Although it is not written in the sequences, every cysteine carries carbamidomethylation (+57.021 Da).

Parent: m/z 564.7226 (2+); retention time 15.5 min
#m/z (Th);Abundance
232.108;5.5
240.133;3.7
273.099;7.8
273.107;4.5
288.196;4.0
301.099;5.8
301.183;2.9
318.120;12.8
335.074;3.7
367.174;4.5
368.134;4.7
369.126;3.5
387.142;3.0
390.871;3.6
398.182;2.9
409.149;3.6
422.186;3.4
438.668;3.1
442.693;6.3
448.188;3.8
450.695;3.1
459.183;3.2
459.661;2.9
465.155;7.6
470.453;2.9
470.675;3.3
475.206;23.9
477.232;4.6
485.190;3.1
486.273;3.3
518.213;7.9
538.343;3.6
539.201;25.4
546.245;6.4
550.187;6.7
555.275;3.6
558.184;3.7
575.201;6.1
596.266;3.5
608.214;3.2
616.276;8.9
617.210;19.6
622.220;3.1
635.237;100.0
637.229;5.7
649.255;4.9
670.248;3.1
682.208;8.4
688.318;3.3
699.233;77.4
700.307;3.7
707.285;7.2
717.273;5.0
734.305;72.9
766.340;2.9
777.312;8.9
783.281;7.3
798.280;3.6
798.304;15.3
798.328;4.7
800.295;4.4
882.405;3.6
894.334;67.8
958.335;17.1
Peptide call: GICVCGM[Oxidation]CR
Assignment confidence: 0.98
Mods: oxidation on M7
Formula: C41H73N15O14S4
Calculated mass: 1127.4344 Da
Precursor mass error: -3.3 ppm
Matched intensity: 63%
Observed mass: 1127.431 Da
Stretches of unproven order: G1-I2, G6-R9
What each peak is:
539.201 y4
699.233 y5
798.304 y6
958.335 y7
318.120 y2-NH3
465.155 y3-NH3
475.206 y4-CH4SO
635.237 y5-CH4SO
682.208 y5-NH3
734.305 y6-CH4SO
894.334 y7-CH4SO

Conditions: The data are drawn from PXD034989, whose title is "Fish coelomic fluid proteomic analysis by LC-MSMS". Protein cleavage by trypsin. Source instrument: timsTOF Pro.